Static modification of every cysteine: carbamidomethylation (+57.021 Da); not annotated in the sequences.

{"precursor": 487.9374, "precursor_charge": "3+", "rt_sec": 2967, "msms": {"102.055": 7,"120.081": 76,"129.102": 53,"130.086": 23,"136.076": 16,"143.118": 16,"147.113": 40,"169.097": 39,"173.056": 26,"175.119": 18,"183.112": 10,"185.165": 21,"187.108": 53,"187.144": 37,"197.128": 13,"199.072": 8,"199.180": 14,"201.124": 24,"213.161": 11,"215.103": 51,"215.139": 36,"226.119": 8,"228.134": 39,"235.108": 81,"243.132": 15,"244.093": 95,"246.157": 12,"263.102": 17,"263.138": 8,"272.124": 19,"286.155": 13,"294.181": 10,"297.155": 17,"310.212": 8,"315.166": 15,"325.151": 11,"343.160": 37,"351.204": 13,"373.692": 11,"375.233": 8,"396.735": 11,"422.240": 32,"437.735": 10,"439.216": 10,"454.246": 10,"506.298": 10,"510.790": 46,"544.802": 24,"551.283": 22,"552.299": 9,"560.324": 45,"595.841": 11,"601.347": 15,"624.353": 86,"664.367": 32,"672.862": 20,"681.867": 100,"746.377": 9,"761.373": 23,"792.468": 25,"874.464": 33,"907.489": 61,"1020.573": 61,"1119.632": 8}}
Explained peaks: 147.11 = y1 +K, 294.18 = y2 +F, 351.20 = y3 +G, 422.24 = y4 +A, 551.28 = y5 +E, 664.37 = y6 +L, 792.47 = y7 +K, 396.74 = y7++, 907.49 = y8 +D, 454.25 = y8++, 1020.57 = y9 +L, 510.79 = y9++, 1119.63 = y10 +V, 560.32 = y10++, 595.84 = y11++ +A, 624.35 = y12++ +G, 681.87 = y13++ +D, 215.10 = b2 +VD, 272.12 = b3 +G, 343.16 = b4 +A, 129.10 = y1-H2O, 130.09 = y1-NH3, 672.86 = y13-H2O++, 325.15 = b4-H2O, 187.11 = a2, 315.17 = a4, 173.06 = int DG, 185.17 = int VL-CO, 213.16 = int VL, 215.14 = int LE-CO, 228.13 = int GAV, 243.13 = int LE, 244.09 = int DGA, 102.06 = Imm-E, 120.08 = Imm-F
Suggested sequence: VDGAVLDKLEAGFK
Reliability: 0.99
Molecular formula: C66H108N16O21
Mass error: +2.0 ppm
Intensity explained: 70%
Bonds covered: 13 of 13
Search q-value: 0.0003
Observed mass: 1460.790 Da
Residues whose order the peaks leave open: none

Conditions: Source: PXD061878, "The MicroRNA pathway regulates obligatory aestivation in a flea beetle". Sample origin: Psylliodes chrysocephalus. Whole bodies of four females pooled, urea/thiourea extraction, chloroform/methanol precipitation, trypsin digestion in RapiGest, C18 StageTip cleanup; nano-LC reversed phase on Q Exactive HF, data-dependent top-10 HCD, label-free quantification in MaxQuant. Digested with trypsin. Fragmentation = HCD.